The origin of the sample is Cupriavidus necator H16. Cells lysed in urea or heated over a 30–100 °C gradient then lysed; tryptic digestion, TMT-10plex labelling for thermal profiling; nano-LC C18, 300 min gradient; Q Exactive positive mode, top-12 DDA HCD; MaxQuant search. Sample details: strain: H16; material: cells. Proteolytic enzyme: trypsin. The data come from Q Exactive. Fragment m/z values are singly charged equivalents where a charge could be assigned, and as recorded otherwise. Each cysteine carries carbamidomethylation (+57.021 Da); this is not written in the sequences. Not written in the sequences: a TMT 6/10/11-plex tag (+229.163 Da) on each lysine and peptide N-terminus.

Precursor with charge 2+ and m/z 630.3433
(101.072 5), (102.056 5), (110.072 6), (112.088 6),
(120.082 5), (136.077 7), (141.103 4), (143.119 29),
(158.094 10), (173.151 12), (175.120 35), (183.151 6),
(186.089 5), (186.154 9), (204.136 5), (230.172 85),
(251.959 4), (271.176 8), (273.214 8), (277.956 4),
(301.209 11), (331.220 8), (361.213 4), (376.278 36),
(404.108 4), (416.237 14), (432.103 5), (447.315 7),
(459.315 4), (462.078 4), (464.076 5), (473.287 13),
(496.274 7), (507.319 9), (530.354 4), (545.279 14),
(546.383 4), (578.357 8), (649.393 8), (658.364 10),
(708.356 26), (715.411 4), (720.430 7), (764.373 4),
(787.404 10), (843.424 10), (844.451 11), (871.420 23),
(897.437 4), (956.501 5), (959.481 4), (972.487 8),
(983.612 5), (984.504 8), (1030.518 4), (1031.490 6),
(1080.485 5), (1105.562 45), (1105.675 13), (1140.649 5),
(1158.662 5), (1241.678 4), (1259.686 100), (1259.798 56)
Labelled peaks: parent (1259.686), whole tag (230.172), y1 (175.120), b3 (545.279), b2 (416.237), y4 (473.287), b1 (301.209), y7 (844.451), b5 (787.404), y1-NH3 (158.094), b4 (658.364), y2-NH3 (271.176), a1 (273.214), b7 (972.487), imm(R-NH3) (112.088), imm(E) (102.056), imm(Q) (101.072), y6 (715.411), y8 (959.481)
Candidate: ADEIEGQLR (prob. 0.99)
Mods: only the fixed ones | Elemental formula: C50[13C]4H91N14[15N]O19 | Backbone bonds with an ion: 7 of 8 | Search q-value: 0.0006 | Taxon: Cupriavidus necator | Stretches of unproven order: G6-Q7